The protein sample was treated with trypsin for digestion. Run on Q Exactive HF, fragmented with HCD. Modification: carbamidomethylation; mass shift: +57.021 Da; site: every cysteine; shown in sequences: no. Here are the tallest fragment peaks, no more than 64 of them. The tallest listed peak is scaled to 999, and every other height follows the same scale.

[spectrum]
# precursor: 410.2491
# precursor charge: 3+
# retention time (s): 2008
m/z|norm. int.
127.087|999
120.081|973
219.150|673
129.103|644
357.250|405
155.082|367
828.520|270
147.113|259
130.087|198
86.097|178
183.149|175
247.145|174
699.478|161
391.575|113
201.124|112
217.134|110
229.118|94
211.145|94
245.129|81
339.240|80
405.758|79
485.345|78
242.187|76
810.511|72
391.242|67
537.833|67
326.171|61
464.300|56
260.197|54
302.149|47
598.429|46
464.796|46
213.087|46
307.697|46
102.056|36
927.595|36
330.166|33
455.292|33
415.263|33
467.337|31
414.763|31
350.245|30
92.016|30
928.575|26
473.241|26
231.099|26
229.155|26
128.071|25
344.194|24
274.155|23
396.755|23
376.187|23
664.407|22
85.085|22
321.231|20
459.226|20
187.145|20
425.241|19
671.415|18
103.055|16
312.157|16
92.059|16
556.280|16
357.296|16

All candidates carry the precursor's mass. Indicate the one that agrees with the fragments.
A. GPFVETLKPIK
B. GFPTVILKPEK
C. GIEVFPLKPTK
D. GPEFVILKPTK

A; GPFVETLKPIK. Matched b and y ions: 14 for A, 5 for B, 1 for C and 5 for D.

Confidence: 0.99
Fragment ions: 147.113 y1 +K, 260.197 y2 +I, 357.250 y3 +P, 485.345 y4 +K, 598.429 y5 +L, 699.478 y6 +T, 350.245 y6^2+, 828.520 y7 +E, 414.763 y7^2+, 927.595 y8 +V, 464.300 y8^2+, 537.833 y9^2+ +F, 391.242 y10^3+ +P, 155.082 b2 +GP, 302.149 b3 +F, 129.103 y1-18, 130.087 y1-17, 242.187 y2-18, 339.240 y3-18, 467.337 y4-18, 810.511 y7-18, 405.758 y7-18^2+, 455.292 y8-18^2+, 127.087 a2, 274.155 a3, 183.149 PI-28 internal, 201.124 VE-28 internal, 211.145 PI internal, 213.087 ET-18 internal, 217.134 PF-28 internal, 219.150 FV-28 internal, 229.118 VE internal, 231.099 ET internal, 245.129 PF internal, 247.145 FV internal, 312.157 VET-18 internal, 330.166 VET internal, 376.187 FVE internal, 473.241 PFVE internal, 86.097 immonium L/I, 102.056 immonium E, 120.081 immonium F, 415.263 y7^2+ isotope